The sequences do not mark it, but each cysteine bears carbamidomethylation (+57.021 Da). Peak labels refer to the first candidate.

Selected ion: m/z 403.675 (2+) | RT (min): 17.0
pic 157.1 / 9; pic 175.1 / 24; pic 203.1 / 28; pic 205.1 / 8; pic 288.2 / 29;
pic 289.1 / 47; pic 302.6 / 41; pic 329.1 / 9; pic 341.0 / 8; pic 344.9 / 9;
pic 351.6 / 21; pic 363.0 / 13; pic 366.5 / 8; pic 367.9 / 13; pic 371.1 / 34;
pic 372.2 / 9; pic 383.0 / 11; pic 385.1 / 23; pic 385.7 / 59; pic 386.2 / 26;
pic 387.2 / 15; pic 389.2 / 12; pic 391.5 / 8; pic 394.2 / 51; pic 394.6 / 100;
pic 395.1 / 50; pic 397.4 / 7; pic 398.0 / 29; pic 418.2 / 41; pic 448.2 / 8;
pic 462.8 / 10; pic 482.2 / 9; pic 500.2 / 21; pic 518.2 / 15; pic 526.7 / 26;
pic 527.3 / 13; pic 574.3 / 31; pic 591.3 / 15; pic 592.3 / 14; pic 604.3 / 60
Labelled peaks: 289.1 y3, 418.2 y4, 604.3 y5, 302.6 y5^2, 203.1 b2, 389.2 b3, 518.2 b4, 157.1 y1-H2O, 371.1 b3-H2O, 500.2 b4-H2O, 175.1 a2 or y1, 394.6 precursor-H2O^2, 372.2 b3-H2O iso1
Hits:
* DSWEGGR: 85%
PTMs: none; Formula: C33H47N11O13; Matched intensity: 46%; Bond coverage: 3 of 6; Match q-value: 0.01; Protein: Transmembrane glycoprotein NMB (Gpnmb, Q99P91); Organism: Mus musculus; Precursor neutral mass: 805.335 Da; Residues whose order the peaks leave open: D1-S2, G5-R7

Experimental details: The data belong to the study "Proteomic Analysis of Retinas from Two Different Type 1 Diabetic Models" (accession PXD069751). In terms of species, the sample is from Mus musculus. Sample details: material: retina. Digestion enzyme: trypsin. Instrument used: Orbitrap Eclipse. Fragmentation used: CID. Low-resolution MS/MS; allow 0.5 m/z on fragment masses.